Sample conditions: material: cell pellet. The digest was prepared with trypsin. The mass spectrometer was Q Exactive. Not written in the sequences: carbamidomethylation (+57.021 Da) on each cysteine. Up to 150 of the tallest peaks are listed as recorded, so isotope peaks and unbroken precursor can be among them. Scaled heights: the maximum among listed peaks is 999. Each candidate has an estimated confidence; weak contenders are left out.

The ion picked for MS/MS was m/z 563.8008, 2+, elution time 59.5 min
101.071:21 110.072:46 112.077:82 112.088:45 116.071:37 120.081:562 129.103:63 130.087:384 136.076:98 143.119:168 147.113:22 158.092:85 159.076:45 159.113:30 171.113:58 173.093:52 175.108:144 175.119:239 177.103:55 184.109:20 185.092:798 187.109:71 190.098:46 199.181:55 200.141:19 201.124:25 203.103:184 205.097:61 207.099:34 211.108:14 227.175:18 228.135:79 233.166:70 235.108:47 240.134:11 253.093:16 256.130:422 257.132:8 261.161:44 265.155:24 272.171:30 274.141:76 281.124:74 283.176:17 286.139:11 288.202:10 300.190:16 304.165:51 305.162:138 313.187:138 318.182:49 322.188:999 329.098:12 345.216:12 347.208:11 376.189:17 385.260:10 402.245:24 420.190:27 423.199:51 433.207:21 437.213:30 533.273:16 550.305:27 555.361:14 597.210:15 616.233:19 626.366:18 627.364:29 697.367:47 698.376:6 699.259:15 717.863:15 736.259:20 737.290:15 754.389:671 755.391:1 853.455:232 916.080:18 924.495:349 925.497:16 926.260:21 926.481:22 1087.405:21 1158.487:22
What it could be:
- TTAVGFLDFR [0.99]
Elemental formula: C52H79N13O15
Precursor error: +4.6 ppm
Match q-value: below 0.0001
Protein match: DUF2804 domain-containing protein (HMPREF9195_00513, A0AA87NTR3)
Protein positions: 213-222
Residues the ladder does not order: none
Peaks accounted for:
| m/z | ion |
|---|---|
| 112.088 | imm. R-NH3 |
| 120.081 | imm. F |
| 143.119 | int. AV-CO |
| 158.092 | y1-NH3 |
| 171.113 | int. AV |
| 173.093 | int. TA |
| 175.108 | a2 |
| 175.119 | y1 |
| 177.103 | int. GF-CO |
| 185.092 | b2-H2O |
| 203.103 | b2 |
| 205.097 | int. GF |
| 228.135 | int. AVG |
| 233.166 | int. FL-CO |
| 256.130 | b3-H2O |
| 257.132 | b3-H2O iso1 |
| 261.161 | int. FL |
| 274.141 | b3 |
| 304.165 | int. VGF |
| 305.162 | y2-NH3 |
| 318.182 | int. GFL |
| 322.188 | y2 |
| 376.189 | int. FLD |
| 420.190 | y3-NH3 |
| 433.207 | int. GFLD |
| 437.213 | y3 |
| 533.273 | y4-NH3 |
| 550.305 | y4 |
| 697.367 | y5 |
| 698.376 | y5 iso1 |
| 754.389 | y6 |
| 755.391 | y6 iso1 |
| 853.455 | y7 |
| 924.495 | y8 |
| 925.497 | y8 iso1 |